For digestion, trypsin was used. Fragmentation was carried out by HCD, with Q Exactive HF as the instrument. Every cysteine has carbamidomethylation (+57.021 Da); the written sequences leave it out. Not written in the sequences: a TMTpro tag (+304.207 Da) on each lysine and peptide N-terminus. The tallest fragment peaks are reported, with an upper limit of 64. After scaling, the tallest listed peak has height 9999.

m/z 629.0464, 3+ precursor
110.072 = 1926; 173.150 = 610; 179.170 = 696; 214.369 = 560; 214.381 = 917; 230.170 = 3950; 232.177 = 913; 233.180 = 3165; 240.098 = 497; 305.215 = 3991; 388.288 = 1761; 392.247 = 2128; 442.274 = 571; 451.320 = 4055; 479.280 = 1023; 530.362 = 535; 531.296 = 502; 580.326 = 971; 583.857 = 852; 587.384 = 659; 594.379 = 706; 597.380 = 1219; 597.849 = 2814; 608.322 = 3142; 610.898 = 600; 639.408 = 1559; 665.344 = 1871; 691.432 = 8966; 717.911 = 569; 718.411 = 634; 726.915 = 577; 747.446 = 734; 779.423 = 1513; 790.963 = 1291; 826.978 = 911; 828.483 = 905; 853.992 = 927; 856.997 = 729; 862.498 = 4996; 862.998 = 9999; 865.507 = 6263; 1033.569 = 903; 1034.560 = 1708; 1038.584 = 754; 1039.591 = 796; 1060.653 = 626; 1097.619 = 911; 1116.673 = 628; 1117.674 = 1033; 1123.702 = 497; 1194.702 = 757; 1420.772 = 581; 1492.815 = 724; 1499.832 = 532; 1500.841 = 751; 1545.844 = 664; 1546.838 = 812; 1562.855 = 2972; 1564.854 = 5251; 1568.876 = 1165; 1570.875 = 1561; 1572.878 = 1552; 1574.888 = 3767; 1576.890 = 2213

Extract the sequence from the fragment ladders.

The 3+ precursor ion, m/z 629.0464, has neutral mass 1884.117 Da.

y series | from C-terminus | start H2O + H+ (19.018):
y1 451.320: +432.302 = K(+304.21)
y2 594.379: +143.059 = E(+14.02)
y3 691.432: +97.053 = P
Last y ion to whole peptide (MH+): 1193.69 = an unread stretch

b series, read from the N-terminus, starting from a proton (1.007):
b1 392.247: +391.240 = S with the terminal +304.21
b2 479.280: +87.033 = S
b3 608.322: +129.042 = E
b4 665.344: +57.022 = G
b6 1194.702: +529.358 = possibly K(+304.21) + P
Between the last b ion and the whole peptide (MH+ - H2O): 672.41 = an unread stretch

Reading, N- to C-terminus: SSEG(529.358 Da)PE(+14.02)K (unresolved stretches are given as masses).

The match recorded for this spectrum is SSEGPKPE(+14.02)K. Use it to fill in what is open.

PK(+304.21) accounts for the 529.358 gap (calc. 529.355).
Its calculated mass is 1884.114 Da, and the precursor gives 1884.117.

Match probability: 90%
Assigned peaks: y3 (691.432) | y1 (451.320) | tag ion (305.215) | b3 (608.322) | b6++ (597.849) | b1 (392.247) | b4 (665.344) | y6++ (639.408) | b2 (479.280) | a3 (580.326) | b6 (1194.702) | y8++ (747.446) | y2 (594.379) | internal GPK (587.384) | b8++ isotope (718.411) | y5++ (610.898) | b8++ (717.911)